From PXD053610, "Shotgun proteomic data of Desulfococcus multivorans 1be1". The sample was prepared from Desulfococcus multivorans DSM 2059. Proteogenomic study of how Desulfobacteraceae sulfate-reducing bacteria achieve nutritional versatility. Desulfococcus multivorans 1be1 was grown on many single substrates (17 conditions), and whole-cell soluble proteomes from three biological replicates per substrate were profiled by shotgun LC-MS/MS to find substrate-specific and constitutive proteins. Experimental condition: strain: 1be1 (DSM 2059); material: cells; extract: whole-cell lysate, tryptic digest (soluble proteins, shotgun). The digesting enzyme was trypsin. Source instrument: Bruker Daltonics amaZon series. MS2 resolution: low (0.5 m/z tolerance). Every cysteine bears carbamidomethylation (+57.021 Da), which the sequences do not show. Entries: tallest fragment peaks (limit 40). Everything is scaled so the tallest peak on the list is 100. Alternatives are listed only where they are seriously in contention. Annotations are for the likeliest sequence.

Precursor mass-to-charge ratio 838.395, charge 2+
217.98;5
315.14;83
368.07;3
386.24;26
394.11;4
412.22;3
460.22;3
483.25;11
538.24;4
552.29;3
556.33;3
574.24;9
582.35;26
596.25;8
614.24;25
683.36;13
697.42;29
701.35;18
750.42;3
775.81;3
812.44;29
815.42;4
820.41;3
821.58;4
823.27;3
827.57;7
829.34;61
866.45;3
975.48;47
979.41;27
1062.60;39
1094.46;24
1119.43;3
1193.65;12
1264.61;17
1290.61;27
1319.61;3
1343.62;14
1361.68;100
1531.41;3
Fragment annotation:
- 315.14: y3 +PAK
- 386.24: y4 +A
- 582.35: y6 +PV
- 697.42: y7 +D
- 812.44: y8 +D
- 975.48: y9 +Y
- 1062.60: y10 +S
- 1193.65: y11 +M
- 1264.61: y12 +A
- 412.22: b5
- 483.25: b6 +A
- 614.24: b7 +M
- 701.35: b8 +S
- 979.41: b10 +YD
- 1094.46: b11 +D
- 1290.61: b13 +PV
- 1361.68: b14 +A
- 394.11: b5-H2O
- 596.25: b7-H2O
- 683.36: b8-H2O
- 1343.62: b14-H2O
- 829.34: precursor-H2O++
Best match: GPSAVAMSYDDPVAPAK
ID confidence: confident, 98%
PTMs: none
Theoretical neutral mass: 1674.7923 Da
Matched intensity: 90%
Backbone bonds with an ion: 9 of 16
Protein: Large ribosomal subunit protein uL10 (rplJ, S7T5Z4)
Measured neutral mass: 1674.775 Da
Stretches of unproven order: G1-V5, P12-V13, P15-K17